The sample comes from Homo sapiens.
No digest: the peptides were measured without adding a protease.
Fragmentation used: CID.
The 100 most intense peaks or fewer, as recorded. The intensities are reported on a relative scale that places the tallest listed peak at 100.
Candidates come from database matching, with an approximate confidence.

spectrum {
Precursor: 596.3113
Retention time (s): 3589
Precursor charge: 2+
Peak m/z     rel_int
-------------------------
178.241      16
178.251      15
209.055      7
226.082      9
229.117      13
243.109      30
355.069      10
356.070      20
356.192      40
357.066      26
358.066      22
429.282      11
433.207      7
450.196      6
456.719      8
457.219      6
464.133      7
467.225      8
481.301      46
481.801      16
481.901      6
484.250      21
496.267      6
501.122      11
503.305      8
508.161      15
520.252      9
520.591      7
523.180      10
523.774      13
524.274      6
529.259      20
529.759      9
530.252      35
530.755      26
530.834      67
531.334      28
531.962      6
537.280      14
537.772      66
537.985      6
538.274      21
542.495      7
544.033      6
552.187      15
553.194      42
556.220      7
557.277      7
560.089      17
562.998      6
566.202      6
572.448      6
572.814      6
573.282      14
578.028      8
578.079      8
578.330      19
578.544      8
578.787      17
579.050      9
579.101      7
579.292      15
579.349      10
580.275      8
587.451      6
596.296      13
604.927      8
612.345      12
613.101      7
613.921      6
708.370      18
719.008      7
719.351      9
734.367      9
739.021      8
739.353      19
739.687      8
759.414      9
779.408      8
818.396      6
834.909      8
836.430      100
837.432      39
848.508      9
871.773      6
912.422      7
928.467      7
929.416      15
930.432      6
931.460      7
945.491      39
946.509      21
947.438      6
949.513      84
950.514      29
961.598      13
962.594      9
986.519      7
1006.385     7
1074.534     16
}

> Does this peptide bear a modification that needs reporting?
No.

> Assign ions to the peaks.
433.21 = y(3) +WEV, 580.28 = y(4) +F, 708.37 = y(5) +K, 779.41 = y(6) +A, 836.43 = y(7) +G, 949.51 = y(8) +I, 243.11 = b(2) +NQ, 356.19 = b(3) +I, 484.25 = b(5) +GA, 612.35 = b(6) +K, 759.41 = b(7) +F, 945.49 = b(8) +W, 1074.53 = b(9) +E, 537.77 = b(9)^2+, 229.12 = y(2)-18, 226.08 = b(2)-17, 467.23 = b(5)-17, 928.47 = b(8)-17, 529.26 = b(9)-17^2+, 529.76 = b(9)-17^2+ 13C, 538.27 = b(9)^2+ 13C, 837.43 = y(7) 13C, 950.51 = y(8) 13C

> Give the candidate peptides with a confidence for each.
NQIGAKFWEV
Confidence: confident
Other possibilities: none in contention